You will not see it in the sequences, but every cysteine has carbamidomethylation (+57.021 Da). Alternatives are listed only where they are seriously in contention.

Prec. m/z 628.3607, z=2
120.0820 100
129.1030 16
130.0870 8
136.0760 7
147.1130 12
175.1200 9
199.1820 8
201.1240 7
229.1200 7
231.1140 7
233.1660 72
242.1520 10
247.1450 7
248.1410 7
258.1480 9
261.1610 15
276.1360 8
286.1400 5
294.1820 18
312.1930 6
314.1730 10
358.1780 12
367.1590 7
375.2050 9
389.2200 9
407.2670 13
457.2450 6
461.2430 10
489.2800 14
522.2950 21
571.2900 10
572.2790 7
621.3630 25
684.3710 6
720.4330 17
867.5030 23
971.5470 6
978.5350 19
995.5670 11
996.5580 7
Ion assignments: 147.1130 = y1 +K, 294.1820 = y2 +F, 407.2670 = y3 +I, 522.2950 = y4 +D, 621.3630 = y5 +V, 720.4330 = y6 +V, 867.5030 = y7 +F, 995.5670 = y8 +Q, 261.1610 = b2 +FI, 389.2200 = b3 +Q, 129.1030 = y1-H2O, 130.0870 = y1-NH3, 978.5350 = y8-NH3, 489.2800 = y8-H2O++, 233.1660 = a2, 201.1240 = internal-DI-CO, 229.1200 = internal-DI, 242.1520 = internal-IQ, 247.1450 = internal-FV, 248.1410 = internal-QF-CO, 276.1360 = internal-QF, 314.1730 = internal-VVD, 375.2050 = internal-QFV, 461.2430 = internal-FVVD, 120.0820 = immonium F
Hits:
- FIQFVVDIFK (near certain)
PTMs: none
Monoisotopic mass: 1254.7012 Da
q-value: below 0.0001
Order not shown by the fragments: F1-I2

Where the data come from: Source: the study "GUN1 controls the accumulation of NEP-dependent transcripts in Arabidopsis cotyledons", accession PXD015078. The sample analysed here came from Arabidopsis thaliana. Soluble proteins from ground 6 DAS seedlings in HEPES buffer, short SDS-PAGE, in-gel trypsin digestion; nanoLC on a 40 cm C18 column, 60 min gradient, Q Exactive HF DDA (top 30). The sample: strain: Col-0; genotype: wild type; material: seedlings (cotyledons); treatment: lincomycin; time: 6 days after sowing; extract: soluble protein fraction. Peptides were generated by digestion with trypsin.